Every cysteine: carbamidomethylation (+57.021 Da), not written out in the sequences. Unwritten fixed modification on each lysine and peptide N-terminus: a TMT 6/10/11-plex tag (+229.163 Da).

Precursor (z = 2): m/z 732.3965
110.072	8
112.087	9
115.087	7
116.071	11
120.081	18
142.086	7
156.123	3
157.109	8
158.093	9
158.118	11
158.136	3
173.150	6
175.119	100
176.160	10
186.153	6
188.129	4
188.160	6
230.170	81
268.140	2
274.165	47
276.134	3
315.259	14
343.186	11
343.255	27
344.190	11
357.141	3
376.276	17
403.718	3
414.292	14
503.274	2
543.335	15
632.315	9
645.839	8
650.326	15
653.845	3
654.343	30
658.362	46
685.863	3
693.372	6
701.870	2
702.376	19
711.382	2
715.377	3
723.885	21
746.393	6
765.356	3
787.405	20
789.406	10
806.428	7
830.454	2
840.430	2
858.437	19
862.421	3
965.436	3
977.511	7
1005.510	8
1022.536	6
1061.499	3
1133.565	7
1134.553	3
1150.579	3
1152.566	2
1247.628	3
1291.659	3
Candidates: {"LAEDEAFQRR": "almost certain"}
Monoisotopic mass: 1462.7731 Da | Error: +3.6 ppm | Bond coverage: 9 of 9 | Protein: Plectin (Plec, Q9QXS1)
Explained peaks:
* 112.087 = imm(R-NH3)
* 120.081 = imm(F)
* 157.109 = y1-H2O
* 158.093 = y1-NH3
* 175.119 = y1
* 230.170 = tag ion
* 276.134 = internal FQ
* 315.259 = a1
* 343.255 = b1
* 403.718 = y6 2+
* 414.292 = b2
* 503.274 = internal AFQR
* 543.335 = b3
* 658.362 = b4
* 723.885 = p-NH3 2+
* 787.405 = b5
* 789.406 = y6-NH3
* 806.428 = y6
* 840.430 = b6-H2O
* 858.437 = b6
* 977.511 = a7
* 1005.510 = b7
* 1133.565 = b8

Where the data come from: organism=Mus musculus. Sample conditions: strain: C57BL/6 background; material: tibialis anterior muscle; health: mixed: healthy and Duchenne muscular dystrophy models; time: 16 weeks of age; multiplexed genotypes: wild type, mdx, mdx52 (3 mice each); fraction: IEF fraction 61. Protease: trypsin. For these measurements the instrument was Q Exactive and fragmentation was done by HCD.